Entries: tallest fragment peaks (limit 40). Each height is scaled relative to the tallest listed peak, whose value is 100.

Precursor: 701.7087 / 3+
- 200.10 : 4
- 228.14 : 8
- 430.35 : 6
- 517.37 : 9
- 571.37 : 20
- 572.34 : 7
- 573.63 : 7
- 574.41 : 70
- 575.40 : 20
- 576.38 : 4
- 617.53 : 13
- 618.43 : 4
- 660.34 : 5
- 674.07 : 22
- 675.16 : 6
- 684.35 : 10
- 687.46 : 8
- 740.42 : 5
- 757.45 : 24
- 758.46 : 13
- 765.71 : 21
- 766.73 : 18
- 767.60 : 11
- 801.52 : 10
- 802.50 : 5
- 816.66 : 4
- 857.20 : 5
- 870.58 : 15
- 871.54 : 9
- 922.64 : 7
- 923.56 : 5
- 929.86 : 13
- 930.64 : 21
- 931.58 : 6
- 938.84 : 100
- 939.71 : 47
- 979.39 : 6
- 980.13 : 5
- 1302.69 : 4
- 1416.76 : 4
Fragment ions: 938.84 -> y17^2, 574.41 -> y6, 757.45 -> b6, 674.07 -> y13^2, 765.71 -> b13^2, 930.64 -> y9, 571.37 -> b5, 575.40 -> y6 M+1, 870.58 -> b7, 617.53 -> y12^2, 758.46 -> b6 M+1, 929.86 -> y17-H2O^2 or y17-NH3^2, 801.52 -> y8, 517.37 -> y5, 871.54 -> b7 M+1, 228.14 -> b2, 687.46 -> y7, 572.34 -> b5 M+1, 922.64 -> b17^2, 931.58 -> y9 M+1, 430.35 -> y4, 857.20 -> b16-H2O^2, 802.50 -> y8 M+1, 740.42 -> b6-NH3, 200.10 -> a2, 816.66 -> y15^2, 1416.76 -> b12, 1302.69 -> b11
Proposed peptide: NLPFVWLSSEENIGSGLLK
Confidence: almost certain
Competing matches: none found
Theoretical neutral mass: 2102.1048 Da
Mass error: -0.3 ppm
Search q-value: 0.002
Protein match: SWI/SNF chromatin-remodeling complex subunit SWI1 (SWI1, P09547)
Location: 1188-1206
Taxon: Saccharomyces cerevisiae
Precursor neutral mass: 2102.104 Da
Residues whose order the peaks leave open: N1-L2, P3-F4, S8-E10, G16-L17, L18-K19

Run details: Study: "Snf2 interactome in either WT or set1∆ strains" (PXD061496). Sample species: Saccharomyces cerevisiae. Recorded for this sample: material: Snf2-GFP affinity purification; extract: GFP nanobody pull-down, in-gel trypsin digest. Enzyme used for proteolysis: trypsin. Mass spectrometer used: Orbitrap Fusion. Fragments were measured at unit resolution, so match them within 0.5 m/z.